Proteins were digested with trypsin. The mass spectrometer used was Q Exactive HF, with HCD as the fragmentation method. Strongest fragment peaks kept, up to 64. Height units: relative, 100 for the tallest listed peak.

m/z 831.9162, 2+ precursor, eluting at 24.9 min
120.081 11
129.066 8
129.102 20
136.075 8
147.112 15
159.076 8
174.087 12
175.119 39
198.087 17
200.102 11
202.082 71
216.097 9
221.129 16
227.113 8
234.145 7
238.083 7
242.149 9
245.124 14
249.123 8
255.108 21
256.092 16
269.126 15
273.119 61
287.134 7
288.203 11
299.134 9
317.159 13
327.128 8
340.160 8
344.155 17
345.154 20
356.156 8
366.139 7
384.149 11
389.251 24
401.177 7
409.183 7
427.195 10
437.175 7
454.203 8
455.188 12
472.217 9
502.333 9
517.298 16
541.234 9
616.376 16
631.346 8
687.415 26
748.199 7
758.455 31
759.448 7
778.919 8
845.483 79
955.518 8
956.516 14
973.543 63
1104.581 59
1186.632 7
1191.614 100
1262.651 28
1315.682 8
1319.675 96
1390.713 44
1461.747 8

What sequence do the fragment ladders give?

The precursor ion (m/z 831.9162, charge 2+) has a neutral mass of 1661.818 Da.

Series: y; read from: C-terminus; start: water plus a proton (19.018):
y1 175.119: +156.101 = R
y2 288.203: +113.084 = L/I
y3 389.251: +101.048 = T
y4 502.333: +113.082 = L/I
y5 616.376: +114.043 = N
y6 687.415: +71.039 = A
y7 758.455: +71.040 = A
y8 845.483: +87.028 = S
y9 973.543: +128.060 = Q
y10 1104.581: +131.038 = M
y11 1191.614: +87.033 = S
y12 1262.651: +71.037 = A
y13 1319.675: +57.024 = G
y14 1390.713: +71.038 = A
y15 1461.747: +71.034 = A
From the last y ion up to MH+: 201.08 = possibly N + S (order not shown)

From the N-terminus, the b series, with one proton (1.007) as its origin:
b2 202.082: +201.075 = possibly N + S (order not shown)
b3 273.119: +71.037 = A
b4 344.155: +71.036 = A
b5 401.177: +57.022 = G
b6 472.217: +71.040 = A

These steps get as far as [201.075 Da]AAGASMQSAANLTLR, leaving the gaps open. L = Leu or Ile.

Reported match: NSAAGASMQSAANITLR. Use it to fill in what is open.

NS accounts for the 201.075 gap (calc. 201.075).
The peptide's calculated mass is 1661.816 Da.

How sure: confident, 99%
Ions assigned:
mz,ion
129.07,internal AG
159.08,internal SA
174.09,a2
175.12,y1
198.09,internal QS-H2O
200.10,internal AAG
202.08,b2
216.10,internal QS
245.12,a3
255.11,b3-H2O
256.09,b3-NH3
269.13,internal QSA-H2O
273.12,b3
287.13,internal QSA
288.20,y2
327.13,b4-NH3
344.16,b4
384.15,b5-NH3
389.25,y3
401.18,b5
454.20,b6-H2O
455.19,b6-NH3
472.22,b6
502.33,y4
541.23,b7-H2O
616.38,y5
687.42,y6
758.46,y7
845.48,y8
956.52,y9-NH3
973.54,y9
1104.58,y10
1191.61,y11
1262.65,y12
1319.68,y13
1390.71,y14
1461.75,y15